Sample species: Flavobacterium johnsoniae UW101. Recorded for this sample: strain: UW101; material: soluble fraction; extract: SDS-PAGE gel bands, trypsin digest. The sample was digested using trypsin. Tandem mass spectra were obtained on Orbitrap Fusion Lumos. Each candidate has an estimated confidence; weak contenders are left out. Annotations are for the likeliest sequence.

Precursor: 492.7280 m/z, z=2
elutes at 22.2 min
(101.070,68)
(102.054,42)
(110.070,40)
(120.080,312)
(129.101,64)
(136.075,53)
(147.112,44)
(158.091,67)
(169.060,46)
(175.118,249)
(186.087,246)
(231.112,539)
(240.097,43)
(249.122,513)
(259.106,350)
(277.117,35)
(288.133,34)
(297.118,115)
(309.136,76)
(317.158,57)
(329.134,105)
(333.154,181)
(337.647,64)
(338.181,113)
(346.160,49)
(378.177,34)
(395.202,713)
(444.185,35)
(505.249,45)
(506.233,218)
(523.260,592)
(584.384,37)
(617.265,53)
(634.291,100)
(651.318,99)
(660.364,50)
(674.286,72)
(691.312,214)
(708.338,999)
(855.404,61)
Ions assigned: 175.12 y1 | 338.18 y2 | 395.20 y3 | 523.26 y4 | 651.32 y5 | 708.34 y6 | 855.40 y7 | 277.12 b2 | 158.09 y1-NH3 | 378.18 y3-NH3 | 505.25 y4-H2O | 506.23 y4-NH3 | 634.29 y5-NH3 | 691.31 y6-NH3 | 346.16 y6-NH3 2+ | 259.11 b2-H2O | 444.19 b4-H2O | 102.05 a1 | 249.12 a2 | 186.09 int. GQ | 333.15 int. FGQ | 101.07 Q immonium | 120.08 F immonium | 136.08 Y immonium
Peptide: EFGQQGYR
Conf.: 99%
Other possibilities: none
Modifications: none; Calculated monoisotopic mass: 983.4461 Da; Bonds covered: 7 of 7; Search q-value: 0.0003; From protein: ATPase, P-type (Transporting), HAD superfamily, subfamily IC (Fjoh_4474, A5FBE4); Protein's organism: Flavobacterium johnsoniae; Order not shown by the fragments: none